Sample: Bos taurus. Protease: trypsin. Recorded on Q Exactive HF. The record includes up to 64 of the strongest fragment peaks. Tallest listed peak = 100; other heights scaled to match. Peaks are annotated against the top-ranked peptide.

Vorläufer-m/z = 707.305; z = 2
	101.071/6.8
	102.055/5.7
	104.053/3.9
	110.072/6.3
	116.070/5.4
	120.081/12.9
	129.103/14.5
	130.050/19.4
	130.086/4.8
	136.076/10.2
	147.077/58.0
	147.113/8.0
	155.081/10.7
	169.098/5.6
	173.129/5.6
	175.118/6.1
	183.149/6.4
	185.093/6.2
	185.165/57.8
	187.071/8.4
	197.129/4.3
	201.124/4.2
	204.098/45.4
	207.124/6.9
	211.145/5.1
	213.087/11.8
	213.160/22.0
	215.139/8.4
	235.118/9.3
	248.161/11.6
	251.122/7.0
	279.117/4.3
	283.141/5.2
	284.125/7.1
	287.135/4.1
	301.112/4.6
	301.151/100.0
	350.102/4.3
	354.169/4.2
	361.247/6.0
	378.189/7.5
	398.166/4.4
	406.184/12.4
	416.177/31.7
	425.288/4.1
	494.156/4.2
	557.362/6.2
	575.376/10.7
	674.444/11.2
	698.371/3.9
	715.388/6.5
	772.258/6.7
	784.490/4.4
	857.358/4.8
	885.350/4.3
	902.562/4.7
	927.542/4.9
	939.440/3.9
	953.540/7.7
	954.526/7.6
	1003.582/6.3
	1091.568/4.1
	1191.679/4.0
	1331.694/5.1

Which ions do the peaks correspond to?
101.071 = imm Q, 104.053 = imm M, 120.081 = imm F, 130.050 = y1-17, 147.077 = y1, 155.081 = PG internal, 185.093 = DP-28 internal, 187.071 = y2-17, 204.098 = y2, 213.087 = DP internal, 251.122 = a2, 279.117 = b2, 283.141 = y3-18, 284.125 = y3-17, 301.151 = y3, 350.102 = SM(+15.99)D internal, 398.166 = y4-18, 416.177 = y4, 772.258 = b7, 857.358 = a8, 885.350 = b8

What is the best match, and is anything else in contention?
MFGSSM(+15.99)DLIDPGQ 95%